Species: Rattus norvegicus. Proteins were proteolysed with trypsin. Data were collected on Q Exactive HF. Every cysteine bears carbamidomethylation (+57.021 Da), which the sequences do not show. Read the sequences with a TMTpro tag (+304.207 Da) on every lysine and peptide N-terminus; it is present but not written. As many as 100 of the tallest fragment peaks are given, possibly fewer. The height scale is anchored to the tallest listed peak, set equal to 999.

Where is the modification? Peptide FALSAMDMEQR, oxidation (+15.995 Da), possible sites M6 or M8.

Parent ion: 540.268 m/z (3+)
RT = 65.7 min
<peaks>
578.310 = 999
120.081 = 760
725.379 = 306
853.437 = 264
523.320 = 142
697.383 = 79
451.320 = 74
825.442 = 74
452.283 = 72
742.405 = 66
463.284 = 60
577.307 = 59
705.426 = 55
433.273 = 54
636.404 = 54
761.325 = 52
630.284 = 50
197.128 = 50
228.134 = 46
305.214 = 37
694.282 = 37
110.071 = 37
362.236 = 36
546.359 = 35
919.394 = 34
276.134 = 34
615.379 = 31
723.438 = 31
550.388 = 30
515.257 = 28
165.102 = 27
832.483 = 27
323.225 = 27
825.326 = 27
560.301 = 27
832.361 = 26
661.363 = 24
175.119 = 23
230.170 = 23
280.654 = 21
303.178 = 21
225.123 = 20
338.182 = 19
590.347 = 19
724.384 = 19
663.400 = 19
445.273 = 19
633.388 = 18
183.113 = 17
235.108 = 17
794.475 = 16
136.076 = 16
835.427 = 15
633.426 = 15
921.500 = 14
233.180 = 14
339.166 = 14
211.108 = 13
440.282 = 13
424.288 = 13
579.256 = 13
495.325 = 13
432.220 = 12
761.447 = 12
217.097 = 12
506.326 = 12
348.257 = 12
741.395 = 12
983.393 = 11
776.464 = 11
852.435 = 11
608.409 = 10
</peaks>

Compatible with y4 at 579.256 and y5 at 694.282: M8. Not compatible: M6. With the modification at M8, the peptide reads FALSAMDM(+15.99)EQR.

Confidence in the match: 99%
What each peak is: 120.081: immonium F, 523.320: b2, 452.283: b1, 705.426: b4-H2O, 636.404: b3, 761.325: y6-CH4SO, 630.284: y5-CH4SO, 305.214: cleaved tag, 694.282: y5, 919.394: y8-CH4SO, 723.438: b4, 515.257: y4-CH4SO, 825.326: y6, 832.361: y7-CH4SO, 175.119: y1, 303.178: y2, 794.475: b5, 424.288: a1, 579.256: y4, 495.325: a2, 432.220: y3, 983.393: y8, 776.464: b5-H2O, 608.409: a3